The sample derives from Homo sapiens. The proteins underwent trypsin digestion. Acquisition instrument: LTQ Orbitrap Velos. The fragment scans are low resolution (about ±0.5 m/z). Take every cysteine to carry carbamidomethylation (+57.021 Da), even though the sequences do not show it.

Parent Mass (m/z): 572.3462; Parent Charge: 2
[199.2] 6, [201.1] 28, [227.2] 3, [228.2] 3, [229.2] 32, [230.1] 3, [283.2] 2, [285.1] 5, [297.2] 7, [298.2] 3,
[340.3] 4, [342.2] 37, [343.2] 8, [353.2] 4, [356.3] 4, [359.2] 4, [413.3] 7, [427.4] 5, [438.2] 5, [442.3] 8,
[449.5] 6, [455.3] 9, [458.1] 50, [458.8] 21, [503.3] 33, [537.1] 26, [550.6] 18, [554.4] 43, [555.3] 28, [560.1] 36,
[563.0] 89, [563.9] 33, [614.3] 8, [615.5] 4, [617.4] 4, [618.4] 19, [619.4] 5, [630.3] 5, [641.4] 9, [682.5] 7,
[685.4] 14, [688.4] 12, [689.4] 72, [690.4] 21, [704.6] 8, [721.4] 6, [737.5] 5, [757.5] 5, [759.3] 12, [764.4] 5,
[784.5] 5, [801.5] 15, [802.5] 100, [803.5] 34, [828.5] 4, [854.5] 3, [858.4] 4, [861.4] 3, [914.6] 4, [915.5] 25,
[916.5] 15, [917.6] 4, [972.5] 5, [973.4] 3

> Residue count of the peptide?
The peptide has 10 residues.

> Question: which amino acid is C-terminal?
K (lysine).

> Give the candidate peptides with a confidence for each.
  DLILADYGK(+4.03)K(+4.03) - 99%

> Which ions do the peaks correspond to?
283.2: y2, 340.3: y3, 503.3: y4, 618.4: y5, 689.4: y6, 802.5: y7, 915.5: y8, 458.1: y8^2+, 229.2: b2, 342.2: b3, 455.3: b4, 641.4: b6, 861.4: b8, 784.5: y7-H2O, 201.1: a2, 563.0: parent-H2O^2+, 619.4: y5 isotope, 690.4: y6 isotope, 803.5: y7 isotope, 916.5: y8 isotope

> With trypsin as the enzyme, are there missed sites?
No site was missed.

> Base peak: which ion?
m/z 802.5 represents y7, namely the last 7 residues (LADYGKK), charge 1+.